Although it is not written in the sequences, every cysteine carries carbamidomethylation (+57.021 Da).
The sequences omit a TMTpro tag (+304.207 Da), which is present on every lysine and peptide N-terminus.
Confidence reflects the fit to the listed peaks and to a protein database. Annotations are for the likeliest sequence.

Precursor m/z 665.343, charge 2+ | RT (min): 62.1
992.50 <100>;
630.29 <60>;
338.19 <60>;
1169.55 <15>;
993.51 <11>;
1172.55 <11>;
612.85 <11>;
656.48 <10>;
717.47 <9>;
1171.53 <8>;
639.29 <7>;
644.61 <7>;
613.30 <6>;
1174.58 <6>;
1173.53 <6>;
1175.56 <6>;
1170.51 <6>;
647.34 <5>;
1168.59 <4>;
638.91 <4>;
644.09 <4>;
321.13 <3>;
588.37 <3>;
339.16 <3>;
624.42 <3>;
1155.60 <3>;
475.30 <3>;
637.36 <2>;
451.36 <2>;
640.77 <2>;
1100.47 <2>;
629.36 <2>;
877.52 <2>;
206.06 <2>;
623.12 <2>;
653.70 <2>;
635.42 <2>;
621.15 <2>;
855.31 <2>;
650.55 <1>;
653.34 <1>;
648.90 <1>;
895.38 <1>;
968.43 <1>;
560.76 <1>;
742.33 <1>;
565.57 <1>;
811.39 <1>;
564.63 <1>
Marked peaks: 338.19: y(2)+, 613.30: y(4)+, 475.30: b(2)+, 588.37: b(3)+, 717.47: b(4)+, 877.52: b(5)+, 992.50: b(6)+, 1155.60: b(7)+, 321.13: y(2)-NH3+, 656.48: precursor-H2O++, 993.51: b(6)+ isotope
Candidates:
* GLLECDYR | 99%
Modifications: only the fixed ones | Share of listed intensity explained: 51% | Cleavages seen: 6 of 7 | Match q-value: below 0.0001 | From protein: ATP-dependent 6-phosphofructokinase (pfkA, A0A291Q1J8) | Protein's organism: Streptomyces formicae | Precursor neutral mass: 1328.671 Da

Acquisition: Sampled organism(s): Streptomyces formicae. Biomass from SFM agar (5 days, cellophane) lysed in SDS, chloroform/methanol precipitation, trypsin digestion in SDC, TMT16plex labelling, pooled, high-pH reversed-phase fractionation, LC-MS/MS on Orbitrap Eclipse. Sample details: material: whole-cell biomass; medium: SFM agar; time: 5 days growth. Proteins were subjected to digestion with trypsin. Acquisition: CID on Orbitrap Eclipse. Fragment tolerance: 0.5 m/z.